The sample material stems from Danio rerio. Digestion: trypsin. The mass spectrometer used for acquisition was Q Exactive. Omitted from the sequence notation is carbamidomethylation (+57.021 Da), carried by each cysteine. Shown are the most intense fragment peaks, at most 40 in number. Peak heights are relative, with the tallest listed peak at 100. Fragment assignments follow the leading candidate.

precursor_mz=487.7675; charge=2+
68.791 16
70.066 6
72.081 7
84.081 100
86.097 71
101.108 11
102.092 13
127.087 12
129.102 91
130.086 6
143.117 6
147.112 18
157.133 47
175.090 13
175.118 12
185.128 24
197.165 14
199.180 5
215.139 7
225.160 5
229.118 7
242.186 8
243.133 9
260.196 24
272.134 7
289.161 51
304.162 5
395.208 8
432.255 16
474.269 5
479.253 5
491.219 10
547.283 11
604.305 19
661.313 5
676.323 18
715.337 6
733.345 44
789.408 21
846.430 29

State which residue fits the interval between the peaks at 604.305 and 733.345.
The gap amounts to 129.040; the matching residue is glutamate (E) at residue mass 129.043.

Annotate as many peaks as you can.
y1 +R (175.118), y2 +N (289.161), y4 +SD (491.219), y5 +L (604.305), y6 +E (733.345), y7 +L (846.430), b2 +KL (242.186), y2-17 (272.134), y6-18 (715.337), b2-17 (225.160), a1 (101.108), precursor-17^2+ (479.253), immonium K-17 (84.081), immonium L/I (86.097)

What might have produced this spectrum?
{"KLELSDNR": "99%"}

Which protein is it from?
Acidic leucine-rich nuclear phosphoprotein 32 family member A (anp32a, Q7ZUP0), residues 68 to 75; number of other genes with the same peptide: 1.

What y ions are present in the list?
y1, y2, y4, y5, y6 and y7.